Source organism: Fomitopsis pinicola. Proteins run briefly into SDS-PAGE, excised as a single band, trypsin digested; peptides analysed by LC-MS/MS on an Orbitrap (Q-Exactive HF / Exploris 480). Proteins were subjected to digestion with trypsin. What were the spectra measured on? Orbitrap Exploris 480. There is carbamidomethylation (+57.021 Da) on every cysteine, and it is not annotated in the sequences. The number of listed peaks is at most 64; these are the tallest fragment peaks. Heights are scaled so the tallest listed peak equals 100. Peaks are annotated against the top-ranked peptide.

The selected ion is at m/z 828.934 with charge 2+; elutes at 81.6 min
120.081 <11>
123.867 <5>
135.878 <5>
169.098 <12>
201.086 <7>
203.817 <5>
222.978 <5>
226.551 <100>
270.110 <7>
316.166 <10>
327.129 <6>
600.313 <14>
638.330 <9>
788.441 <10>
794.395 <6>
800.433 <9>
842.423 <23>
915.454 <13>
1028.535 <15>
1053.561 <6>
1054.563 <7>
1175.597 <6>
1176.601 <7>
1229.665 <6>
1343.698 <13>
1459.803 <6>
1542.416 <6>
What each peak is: 120.081 is immonium F, 201.086 is b2, 316.166 is int(PAF), 600.313 is y5, 800.433 is y7, 915.454 is y8, 1028.535 is y9, 1175.597 is y10, 1176.601 is y10+i, 1343.698 is y12
ID: EAIPAFLDSLPAQER
Estimated confidence: confident, 99%
Measured neutral mass: 1655.853 Da
Order not fixed by the main ion series: E1-A2, P4-A5, S9-L10, P11-R15